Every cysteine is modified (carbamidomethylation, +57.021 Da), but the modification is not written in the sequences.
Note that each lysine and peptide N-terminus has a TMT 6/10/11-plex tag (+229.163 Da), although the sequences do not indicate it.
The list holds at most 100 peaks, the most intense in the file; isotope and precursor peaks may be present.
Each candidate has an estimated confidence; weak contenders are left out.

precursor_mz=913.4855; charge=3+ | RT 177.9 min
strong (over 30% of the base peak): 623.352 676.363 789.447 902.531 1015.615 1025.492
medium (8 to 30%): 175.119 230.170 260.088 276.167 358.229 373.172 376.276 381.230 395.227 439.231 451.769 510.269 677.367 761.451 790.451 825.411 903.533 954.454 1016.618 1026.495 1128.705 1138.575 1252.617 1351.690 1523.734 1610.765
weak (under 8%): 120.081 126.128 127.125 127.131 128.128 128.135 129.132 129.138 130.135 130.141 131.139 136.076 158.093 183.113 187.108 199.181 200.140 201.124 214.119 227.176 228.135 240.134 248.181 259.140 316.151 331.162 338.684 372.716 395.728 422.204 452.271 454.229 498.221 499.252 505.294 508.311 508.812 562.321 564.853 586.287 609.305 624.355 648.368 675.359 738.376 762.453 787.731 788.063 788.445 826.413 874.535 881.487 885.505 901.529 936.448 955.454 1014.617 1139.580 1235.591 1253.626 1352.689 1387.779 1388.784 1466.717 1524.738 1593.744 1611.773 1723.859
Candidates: {"QFGNILILSGDVNLAESDLAYTR": "fairly high"}
Monoisotopic mass: 2737.4489 Da
Share of listed intensity explained: 86%
Backbone bonds with an ion: 22 of 22
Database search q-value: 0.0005
Protein: Spermine synthase (SMS, P52788)
Organism: Homo sapiens
Ions assigned: 120.081 immonium F, 126.128 tag reporter, 127.125 tag reporter, 127.131 tag reporter, 128.128 tag reporter, 128.135 tag reporter, 129.132 tag reporter, 129.138 tag reporter, 130.135 tag reporter, 130.141 tag reporter, 131.139 tag reporter, 136.076 immonium Y, 158.093 y1-NH3, 175.119 y1, 183.113 int LS-H2O, 199.181 int IL-CO, 200.140 int NI-CO, 201.124 int LS, 214.119 int VN, 227.176 int IL, 228.135 int NI, 230.170 tag ion, 259.140 y2-NH3, 260.088 int SGD, 276.167 y2, 316.151 int SDL, 358.229 b1, 373.172 int LSGD, 422.204 y3-NH3, 439.231 y3, 505.294 b2, 510.269 y4, 562.321 b3, 623.352 y5, 624.355 y5 iso1, 648.368 a4, 676.363 b4, 677.367 b4 iso1, 738.376 y6, 761.451 a5, 762.453 a5 iso1, 789.447 b5, 790.451 b5 iso1, 825.411 y7, 826.413 y7 iso1, 874.535 a6, 885.505 b6-NH3, 902.531 b6, 903.533 b6 iso1, 936.448 y8-H2O, 954.454 y8, 955.454 y8 iso1, 1015.615 b7, 1016.618 b7 iso1, 1025.492 y9, 1026.495 y9 iso1, 1128.705 b8, 1138.575 y10, 1139.580 y10 iso1, 1235.591 y11-NH3, 1252.617 y11, 1253.626 y11 iso1, 1351.690 y12, 1352.689 y12 iso1, 1387.779 b11, 1388.784 b11 iso1, 1466.717 y13, 1523.734 y14, 1524.738 y14 iso1, 1593.744 y15-NH3, 1610.765 y15, 1611.773 y15 iso1, 1723.859 y16

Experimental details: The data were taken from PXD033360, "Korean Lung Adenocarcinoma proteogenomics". Sample species: Homo sapiens. Conditions of this sample: material: lung tissue; clinical group: never-smoker lung adenocarcinoma without EGFR or ALK alteration; extract: tryptic peptides, high-pH reversed-phase fraction, global proteome; fraction: 7. Digestion was done with trypsin. Recorded with HCD fragmentation (instrument: Q Exactive).